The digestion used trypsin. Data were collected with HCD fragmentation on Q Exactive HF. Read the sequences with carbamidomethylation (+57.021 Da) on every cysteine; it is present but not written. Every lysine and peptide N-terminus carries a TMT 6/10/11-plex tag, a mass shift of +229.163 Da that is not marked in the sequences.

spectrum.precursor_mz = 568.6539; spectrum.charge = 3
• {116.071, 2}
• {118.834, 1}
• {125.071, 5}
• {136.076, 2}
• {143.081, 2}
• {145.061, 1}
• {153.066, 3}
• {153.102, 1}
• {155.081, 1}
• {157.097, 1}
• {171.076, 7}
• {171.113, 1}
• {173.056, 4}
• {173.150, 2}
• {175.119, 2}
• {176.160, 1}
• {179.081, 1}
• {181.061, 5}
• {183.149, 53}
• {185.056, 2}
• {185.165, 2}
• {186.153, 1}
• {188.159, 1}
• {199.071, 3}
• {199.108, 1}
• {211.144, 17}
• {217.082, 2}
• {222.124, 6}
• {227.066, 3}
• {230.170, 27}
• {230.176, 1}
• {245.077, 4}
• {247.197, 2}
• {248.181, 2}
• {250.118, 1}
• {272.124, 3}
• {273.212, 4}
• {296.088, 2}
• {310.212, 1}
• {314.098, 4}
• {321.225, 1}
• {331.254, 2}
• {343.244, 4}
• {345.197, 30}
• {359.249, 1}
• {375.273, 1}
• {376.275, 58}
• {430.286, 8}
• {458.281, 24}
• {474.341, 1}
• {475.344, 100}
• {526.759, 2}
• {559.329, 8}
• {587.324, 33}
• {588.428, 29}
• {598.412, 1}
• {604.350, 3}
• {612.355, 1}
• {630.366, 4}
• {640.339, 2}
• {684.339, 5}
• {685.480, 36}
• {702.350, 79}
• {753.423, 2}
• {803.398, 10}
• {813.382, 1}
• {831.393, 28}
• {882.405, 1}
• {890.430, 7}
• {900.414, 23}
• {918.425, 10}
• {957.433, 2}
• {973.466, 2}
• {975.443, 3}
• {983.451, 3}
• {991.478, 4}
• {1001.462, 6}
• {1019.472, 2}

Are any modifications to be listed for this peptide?
No, there is none to report.

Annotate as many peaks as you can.
TP-CO internal at 171.113, PI-CO internal at 183.149, ES-H2O internal at 199.071, TP internal at 199.108, PI internal at 211.144, ES internal at 217.082, ED-H2O internal at 227.066, whole tag at 230.170, ED internal at 245.077, PIV internal at 310.212, y4++ at 343.244, b1+ at 345.197, y1-NH3+ at 359.249, y1+ at 376.275, a2+ at 430.286, b2+ at 458.281, y2+ at 475.344, b3+ at 587.324, y3+ at 588.428, b4-H2O+ at 684.339, y4+ at 685.480, b4+ at 702.350, a5+ at 803.398, b5-H2O+ at 813.382, b5+ at 831.393, a6+ at 890.430, b6-H2O+ at 900.414, b6+ at 918.425, a7+ at 991.478, b7-H2O+ at 1001.462, b7+ at 1019.472

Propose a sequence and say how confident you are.
DLEDESTPIVK (0.99)

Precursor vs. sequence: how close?
Theoretical m/z = 568.6538, thus error = +0.2 ppm.

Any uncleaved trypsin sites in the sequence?
Zero.